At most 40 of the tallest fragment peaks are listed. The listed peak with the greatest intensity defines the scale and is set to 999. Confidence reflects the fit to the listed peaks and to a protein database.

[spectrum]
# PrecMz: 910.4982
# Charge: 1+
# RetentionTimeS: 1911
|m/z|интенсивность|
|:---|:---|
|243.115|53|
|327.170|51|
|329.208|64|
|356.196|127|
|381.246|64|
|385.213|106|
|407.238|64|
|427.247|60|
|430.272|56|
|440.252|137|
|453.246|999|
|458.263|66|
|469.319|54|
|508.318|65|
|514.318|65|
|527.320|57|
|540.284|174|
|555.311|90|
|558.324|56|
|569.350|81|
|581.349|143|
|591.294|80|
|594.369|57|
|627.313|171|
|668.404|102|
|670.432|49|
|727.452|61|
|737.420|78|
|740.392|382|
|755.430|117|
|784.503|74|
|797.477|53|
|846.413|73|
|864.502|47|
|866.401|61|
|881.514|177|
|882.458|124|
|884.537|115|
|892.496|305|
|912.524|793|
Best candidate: AVLSSPLSH
ID confidence: 99%
Other candidates: none
Formula: C40H67N11O13
Calculated monoisotopic mass: 909.4920 Da
Precursor error: -1.2 ppm
Bond coverage: 7 of 8
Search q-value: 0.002
From protein: von Willebrand factor (VWF, P04275)
Observed mass: 909.491 Da
Assigned peaks:
- 243.115: y2
- 356.196: y3
- 453.246: y4
- 540.284: y5
- 627.313: y6
- 740.392: y7
- 458.263: b5
- 555.311: b6
- 668.404: b7
- 755.430: b8
- 440.252: b5-H2O
- 737.420: b8-H2O
- 430.272: a5
- 527.320: a6
- 892.496: prec-H2O
- 385.213: int(LSSP)

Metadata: In terms of species, the sample is from Homo sapiens. The sample: material: pancreatic islets; clinical group: non-diabetic donor; treatment: none (untreated); extract: HLA class I-bound peptides (W6/32 immunoprecipitation). The peptides were not produced by a protease digestion step. The data come from timsTOF SCP.